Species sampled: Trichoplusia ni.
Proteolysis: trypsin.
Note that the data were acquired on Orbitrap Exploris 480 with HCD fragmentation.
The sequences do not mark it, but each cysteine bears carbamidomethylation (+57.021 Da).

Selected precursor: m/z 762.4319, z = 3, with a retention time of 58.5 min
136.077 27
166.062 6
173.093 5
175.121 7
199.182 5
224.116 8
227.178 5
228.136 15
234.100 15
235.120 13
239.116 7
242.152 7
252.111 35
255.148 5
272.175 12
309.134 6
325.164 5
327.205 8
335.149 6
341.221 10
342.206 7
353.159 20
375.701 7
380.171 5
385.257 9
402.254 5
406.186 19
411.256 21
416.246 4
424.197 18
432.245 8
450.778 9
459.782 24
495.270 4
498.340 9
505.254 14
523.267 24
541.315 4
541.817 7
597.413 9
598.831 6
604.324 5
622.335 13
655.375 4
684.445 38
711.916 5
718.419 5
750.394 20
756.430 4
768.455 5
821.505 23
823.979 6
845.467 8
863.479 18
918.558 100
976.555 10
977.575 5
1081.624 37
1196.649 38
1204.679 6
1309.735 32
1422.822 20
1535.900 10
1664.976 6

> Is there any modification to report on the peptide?
No modification to report.

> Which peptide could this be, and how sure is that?
#1 GGHTAVVQLLLDYPHSVILPR, probability 99%

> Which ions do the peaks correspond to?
{"y1": 175.121, "y2": 272.175, "y3": 385.257, "y4": 498.340, "y5": 597.413, "y6": 684.445, "y7": 821.505, "y7(2+)": 411.256, "y8": 918.558, "y8(2+)": 459.782, "y9": 1081.624, "y9(2+)": 541.315, "y10": 1196.649, "y10(2+)": 598.831, "y11": 1309.735, "y11(2+)": 655.375, "y12": 1422.822, "y12(2+)": 711.916, "y13": 1535.900, "y13(2+)": 768.455, "b3": 252.111, "b4": 353.159, "b5": 424.197, "b6": 523.267, "b7": 622.335, "b8": 750.394, "b8(2+)": 375.701, "b9": 863.479, "b9(2+)": 432.245, "b10": 976.555, "b12": 1204.679, "y2-NH3": 255.148, "y7-H2O(2+)": 402.254, "y8-H2O(2+)": 450.778, "y14-NH3(2+)": 823.979, "b3-H2O": 234.100, "b4-H2O": 335.149, "b5-H2O": 406.186, "b6-H2O": 505.254, "b7-H2O": 604.324, "b9-H2O": 845.467, "a3": 224.116, "a4": 325.164, "a6": 495.270, "parent-H2O(3+)": 756.430, "TA internal": 173.093, "LL-CO internal": 199.182, "LL internal": 227.178, "VQ internal": 228.136, "PH internal": 235.120, "HT internal": 239.116, "QL internal": 242.152, "VVQ internal": 327.205, "VQL internal": 341.221, "LLD internal": 342.206, "immonium Y": 136.077}

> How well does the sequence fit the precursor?
The error is +2.0 ppm relative to the theoretical m/z of 762.4303.

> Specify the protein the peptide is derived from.
Ankyrin repeat domain-containing protein 17 isoform X1 (LOC113496677, A0A7E5VUF2), residues 669 to 689.

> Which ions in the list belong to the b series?
b3, b4, b5, b6, b7, b8, b9, b10 and b12.